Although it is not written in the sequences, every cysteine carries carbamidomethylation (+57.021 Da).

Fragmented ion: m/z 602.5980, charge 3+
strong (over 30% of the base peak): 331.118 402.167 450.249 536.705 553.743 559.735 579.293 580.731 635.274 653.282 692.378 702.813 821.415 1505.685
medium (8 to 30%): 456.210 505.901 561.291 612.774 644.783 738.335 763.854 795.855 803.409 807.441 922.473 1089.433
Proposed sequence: SENAVQANM(+15.99)ELEFQR, carrying an aluminium ion in place of three protons (+23.958 Da) at an undetermined site (confidence 0.40)
Identified fragments: 402.17 b4; 450.25 y3; 579.29 y4; 653.28 y10²⁺; 692.38 y5; 702.81 y11²⁺; 738.34 y12²⁺; 1089.43 y8-NH3

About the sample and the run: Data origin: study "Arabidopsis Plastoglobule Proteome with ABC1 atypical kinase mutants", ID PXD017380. The sample is from Arabidopsis thaliana. Experimental condition: strain: Col-0; time: 2.5 weeks growth; medium: soil, 16 hour photoperiod. Enzyme used for proteolysis: trypsin. Note that the instrument was Q Exactive.